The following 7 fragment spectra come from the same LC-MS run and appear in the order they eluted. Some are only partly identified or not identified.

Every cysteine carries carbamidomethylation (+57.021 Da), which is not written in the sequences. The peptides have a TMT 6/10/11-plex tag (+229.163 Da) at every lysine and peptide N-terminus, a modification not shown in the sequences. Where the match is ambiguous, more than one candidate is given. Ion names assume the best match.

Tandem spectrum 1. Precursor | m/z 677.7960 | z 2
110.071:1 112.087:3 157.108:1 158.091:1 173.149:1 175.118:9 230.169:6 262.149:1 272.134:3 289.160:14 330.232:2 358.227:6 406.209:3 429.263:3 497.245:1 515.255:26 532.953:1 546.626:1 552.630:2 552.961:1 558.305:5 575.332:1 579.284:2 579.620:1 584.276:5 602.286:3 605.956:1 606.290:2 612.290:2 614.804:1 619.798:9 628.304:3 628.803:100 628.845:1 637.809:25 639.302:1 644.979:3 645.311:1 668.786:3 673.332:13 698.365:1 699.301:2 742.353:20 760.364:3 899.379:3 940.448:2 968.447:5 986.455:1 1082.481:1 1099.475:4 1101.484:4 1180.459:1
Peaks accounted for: y1 +R (175.118), y2 +N (289.160), y4 +PE (515.255), b1 +Q (358.227), b2 +A (429.263), b3 +E (558.305), b4 +D (673.332), b8 (1180.459), y1-H2O (157.108), y1-NH3 (158.091), y2-NH3 (272.134), y4-H2O (497.245), y5-H3PO4 (584.276), y6-H3PO4 (699.301), y8-H3PO4 (899.379), b5-H3PO4 (742.353), b7-H3PO4 (968.447), b8-H3PO4 (1082.481), a1 (330.232), parent-H3PO4++ (628.803), parent-H2O++ (668.786), Imm-R-NH3 (112.087), tag ion (230.169)
Rank 1: QAEDS[Phospho]PENR
How sure: almost certain, 99%
Chemical formula: C48[13C]4H85N15[15N]O24P | Residues the ladder does not order: P6-E7

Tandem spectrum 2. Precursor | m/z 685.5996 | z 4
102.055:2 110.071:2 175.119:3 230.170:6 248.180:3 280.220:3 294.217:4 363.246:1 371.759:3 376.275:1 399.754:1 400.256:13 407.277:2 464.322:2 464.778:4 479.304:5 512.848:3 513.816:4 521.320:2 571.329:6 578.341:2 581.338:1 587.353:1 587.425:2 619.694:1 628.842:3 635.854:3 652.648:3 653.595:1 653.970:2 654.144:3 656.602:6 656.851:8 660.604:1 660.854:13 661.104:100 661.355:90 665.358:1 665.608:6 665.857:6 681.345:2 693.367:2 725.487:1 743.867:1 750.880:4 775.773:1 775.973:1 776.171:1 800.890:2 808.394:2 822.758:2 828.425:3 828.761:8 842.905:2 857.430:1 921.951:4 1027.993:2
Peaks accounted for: y1 +K (376.275), b1 +K (587.425), b1++ (294.217), Imm-E (102.055), Imm-H (110.071), tag ion (230.170)
Rank 1: KAAHSSDSEDQCISESTAK as its M+1 isotope
How sure: less likely, 20%
Could also be: KAAHSSDSEDQ[Deamidated]CISESTAK (less likely, 15%)

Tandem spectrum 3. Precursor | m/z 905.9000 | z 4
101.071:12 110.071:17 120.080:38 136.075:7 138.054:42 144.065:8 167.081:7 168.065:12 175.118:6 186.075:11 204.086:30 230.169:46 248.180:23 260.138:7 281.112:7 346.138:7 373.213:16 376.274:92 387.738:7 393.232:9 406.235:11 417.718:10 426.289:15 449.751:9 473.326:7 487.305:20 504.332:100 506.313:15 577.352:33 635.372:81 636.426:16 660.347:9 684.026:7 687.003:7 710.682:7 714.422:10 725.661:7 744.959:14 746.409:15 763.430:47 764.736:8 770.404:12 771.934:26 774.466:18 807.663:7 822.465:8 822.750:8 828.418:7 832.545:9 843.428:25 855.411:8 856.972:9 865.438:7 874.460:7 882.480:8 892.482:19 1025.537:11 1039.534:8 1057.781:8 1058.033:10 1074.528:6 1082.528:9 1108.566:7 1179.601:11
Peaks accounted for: y1 +K (376.274), y2 +Q (504.332), y3 +M (635.372), y4 +Q (763.430), y6 +FE (1039.534), b1 +Y (393.232), b2 +L (506.313), b3 +A (577.352), b5++ +PH (406.235), b6++ +S (449.751), b9++ +ATK (714.422), b10++ +D (771.934), b11++ +T (822.465), y2-NH3 (487.305), y4-NH3 (746.409), y5-H2O (874.460), y7-H3PO4 (1108.566), y8-H3PO4 (1179.601), b12-H3PO4++ (856.972), Imm-Q (101.071), Imm-H (110.071), Imm-F (120.080), Imm-Y (136.075), tag ion (230.169)
Rank 1: YLAPHSATKDTS[Phospho]S[Phospho]GS[Phospho]AAAS[Phospho]FEQMQK
How sure: more likely than not, 80%
Could also be: YLAPHSATKDT[Phospho]SS[Phospho]GS[Phospho]AAAS[Phospho]FEQMQK (less likely, 10%)

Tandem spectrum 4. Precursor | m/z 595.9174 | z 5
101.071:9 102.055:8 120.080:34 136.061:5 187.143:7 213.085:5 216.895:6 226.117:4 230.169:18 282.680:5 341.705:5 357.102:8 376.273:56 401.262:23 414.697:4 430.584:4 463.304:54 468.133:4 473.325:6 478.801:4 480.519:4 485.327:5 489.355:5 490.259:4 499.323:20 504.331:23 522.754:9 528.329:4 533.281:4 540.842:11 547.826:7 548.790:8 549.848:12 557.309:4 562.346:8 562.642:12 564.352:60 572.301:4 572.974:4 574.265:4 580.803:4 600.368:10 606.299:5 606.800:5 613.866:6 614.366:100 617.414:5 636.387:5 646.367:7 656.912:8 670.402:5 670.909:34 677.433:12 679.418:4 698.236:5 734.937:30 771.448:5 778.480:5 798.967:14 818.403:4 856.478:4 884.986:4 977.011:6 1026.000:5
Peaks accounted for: y1 +K (376.273), y2 +S (463.304), y3 +T (564.352), y3++ (282.680), y4 +I (677.433), y5 +T (778.480), b3++ +DVK (401.262), b5++ +PV (499.323), b6++ +T (549.848), b7++ +E (614.366), b8++ +I (670.909), b9++ +Q (734.937), b10++ +Q (798.967), b11++ +N[Deamidated] (856.478), b12++ +G (884.986), b14++ +S[Phospho]D (1026.000), b6-H2O++ (540.842), b14-H3PO4++ (977.011), Imm-Q (101.071), Imm-E (102.055), Imm-F (120.080), tag ion (230.169)
Rank 1: DVKPVTEIQQN[Deamidated]GS[Phospho]DFTITSK
How sure: highly likely, 90%
Chemical formula: C119[13C]12H215N27[15N]3O45P | Residues the ladder does not order: D1-K3, P4-V5, S13-D14

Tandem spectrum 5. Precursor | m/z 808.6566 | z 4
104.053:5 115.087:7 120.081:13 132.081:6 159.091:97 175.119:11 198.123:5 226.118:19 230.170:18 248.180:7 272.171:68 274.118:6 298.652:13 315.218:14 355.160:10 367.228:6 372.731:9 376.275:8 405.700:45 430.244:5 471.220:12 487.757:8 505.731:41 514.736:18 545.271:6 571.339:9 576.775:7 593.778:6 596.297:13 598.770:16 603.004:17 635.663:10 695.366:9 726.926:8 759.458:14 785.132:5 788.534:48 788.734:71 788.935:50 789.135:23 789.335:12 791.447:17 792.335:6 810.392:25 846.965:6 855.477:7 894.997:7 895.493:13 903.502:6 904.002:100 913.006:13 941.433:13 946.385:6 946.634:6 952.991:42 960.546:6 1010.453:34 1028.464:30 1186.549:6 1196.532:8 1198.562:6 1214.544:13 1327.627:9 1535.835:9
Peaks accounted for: y1 +R (175.119), y2 +P (272.171), y14++ (952.991), y14+++ (635.663), b1 +H (367.228), b3 +ND (596.297), b3++ (298.652), b4 +V (695.366), b5 +D (810.392), b5++ (405.700), b6 +M (941.433), b6++ (471.220), b7 +S (1028.464), b7++ (514.736), b8 +W (1214.544), b9 +I (1327.627), y11-H3PO4++ (726.926), y12-H3PO4++ (791.447), y13-H3PO4++ (855.477), y14-H3PO4++ (904.002), y15-H3PO4++ (960.546), b7-H2O (1010.453), b7-H2O++ (505.731), b8-H2O (1196.532), b8-H2O++ (598.770), a8 (1186.549), PQ-CO internal (198.123), PQ internal (226.118), SW internal (274.118), PQE internal (355.160), Imm-M (104.053), Imm-W (159.091), tag ion (230.170)
Rank 1: HNDVDMSWIPQETLNQINKAS[Phospho]PR
How sure: highly likely, 85%
Could also be: HNDVDMSWIPQET[Phospho]LNQINKASPR (less likely, 10%)
Chemical formula: C131[13C]8H222N37[15N]2O45PS | Residues the ladder does not order: N2-D3, P10-S21

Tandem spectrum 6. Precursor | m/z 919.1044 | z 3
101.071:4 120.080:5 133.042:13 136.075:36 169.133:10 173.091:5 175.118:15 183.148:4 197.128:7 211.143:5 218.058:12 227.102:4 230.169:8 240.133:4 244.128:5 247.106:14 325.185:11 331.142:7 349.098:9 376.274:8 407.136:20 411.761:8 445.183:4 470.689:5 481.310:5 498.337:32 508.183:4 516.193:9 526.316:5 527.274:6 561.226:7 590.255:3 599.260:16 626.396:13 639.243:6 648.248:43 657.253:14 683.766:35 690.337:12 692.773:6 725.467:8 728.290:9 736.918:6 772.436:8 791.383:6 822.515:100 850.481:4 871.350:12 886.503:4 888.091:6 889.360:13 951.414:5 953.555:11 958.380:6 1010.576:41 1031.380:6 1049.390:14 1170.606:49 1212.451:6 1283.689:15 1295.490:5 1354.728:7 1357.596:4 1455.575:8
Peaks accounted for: y1 +R (175.118), y4 +PLL (498.337), y5 +Q (626.396), y6 +V (725.467), y7 +P (822.515), y7++ (411.761), b5 (889.360), b6 +C (1049.390), b7 +Y (1212.451), b10 +TAA (1455.575), y4-NH3 (481.310), b3-H3PO4 (527.274), b4-H3PO4 (690.337), b5-H3PO4 (791.383), b5-H2O (871.350), b6-H3PO4 (951.414), b6-H2O (1031.380), b8-H2O (1295.490), b10-H3PO4 (1357.596), TAA internal (244.128), PVQ internal (325.185), ICG internal (331.142), Imm-Q (101.071), Imm-C(cam) (133.042), Imm-Y (136.075), tag ion (230.169)
Rank 1: NNS[Phospho]YTCYTAAICGM[Oxidation]PVQPLLR as its M+1 isotope
How sure: almost certain, 99%
Chemical formula: C112[13C]4H186N30[15N]O38PS3 | Residues the ladder does not order: N1-T5, T8-A10, I11-M14, P18-L20

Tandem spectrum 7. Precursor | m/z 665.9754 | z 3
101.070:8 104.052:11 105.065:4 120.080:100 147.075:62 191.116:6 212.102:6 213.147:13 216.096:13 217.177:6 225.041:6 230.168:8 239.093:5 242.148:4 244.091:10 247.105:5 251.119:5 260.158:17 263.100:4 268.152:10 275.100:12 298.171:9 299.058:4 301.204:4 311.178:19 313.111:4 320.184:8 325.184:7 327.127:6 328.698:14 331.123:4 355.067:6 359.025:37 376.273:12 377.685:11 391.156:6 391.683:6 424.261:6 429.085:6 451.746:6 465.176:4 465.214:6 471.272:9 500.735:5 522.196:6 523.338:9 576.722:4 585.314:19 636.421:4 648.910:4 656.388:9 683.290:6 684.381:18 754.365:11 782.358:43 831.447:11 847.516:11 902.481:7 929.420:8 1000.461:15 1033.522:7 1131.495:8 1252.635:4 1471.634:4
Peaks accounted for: y1 +Q (147.075), y2 +I (260.158), b1 +A (301.204), b4 +TS[Phospho]N (683.290), b5 +V (782.358), b6 +F (929.420), b7 +A (1000.461), b8 +M (1131.495), y2-H2O (242.148), b3-H3PO4 (471.272), b4-H3PO4 (585.314), b5-H3PO4 (684.381), b6-H3PO4 (831.447), b7-H3PO4 (902.481), b8-H3PO4 (1033.522), a5 (754.365), QS internal (216.096), DQ internal (244.091), FD internal (263.100), DQS-H2O internal (313.111), DQS internal (331.123), FDQ internal (391.156), AMFD internal (465.176), MFDQ internal (522.196), Imm-Q (101.070), Imm-M (104.052), Imm-F (120.080), tag ion (230.168)
Rank 1: ATS[Phospho]NVFAMFDQSQIQ
How sure: more likely than not, 70%
Could also be: AT[Phospho]SNVFAMFDQSQIQ (less likely, 25%)

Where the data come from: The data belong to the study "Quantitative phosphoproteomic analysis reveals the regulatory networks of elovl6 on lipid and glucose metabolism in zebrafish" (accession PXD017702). The sample was taken from Danio rerio. Recorded for this sample: material: liver; extract: IMAC phosphopeptide enrichment; tmt mix: wild type and elovl6 knockout livers. The digest was prepared with trypsin. Acquisition: HCD on Q Exactive Plus.